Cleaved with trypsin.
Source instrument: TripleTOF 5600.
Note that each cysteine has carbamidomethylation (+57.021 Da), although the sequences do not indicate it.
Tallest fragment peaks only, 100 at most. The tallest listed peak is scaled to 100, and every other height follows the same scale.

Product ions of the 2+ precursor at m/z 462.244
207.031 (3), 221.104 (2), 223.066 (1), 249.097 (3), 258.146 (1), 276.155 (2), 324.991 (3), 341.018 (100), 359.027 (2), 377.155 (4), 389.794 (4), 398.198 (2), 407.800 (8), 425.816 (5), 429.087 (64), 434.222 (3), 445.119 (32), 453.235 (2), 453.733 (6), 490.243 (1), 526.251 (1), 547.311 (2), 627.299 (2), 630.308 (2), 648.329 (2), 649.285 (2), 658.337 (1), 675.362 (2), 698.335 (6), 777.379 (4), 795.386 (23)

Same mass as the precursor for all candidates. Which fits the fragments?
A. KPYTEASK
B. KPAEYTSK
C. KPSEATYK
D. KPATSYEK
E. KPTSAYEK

D, namely KPATSYEK.

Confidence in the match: secure
Matched peaks: y2 276.155, y4 526.251, y5 627.299, y6 698.335, y7 795.386, y7 2+ 398.198, b6 648.329, b7 777.379, y2-H2O 258.146, p-H2O 2+ 453.235, p-NH3 2+ 453.733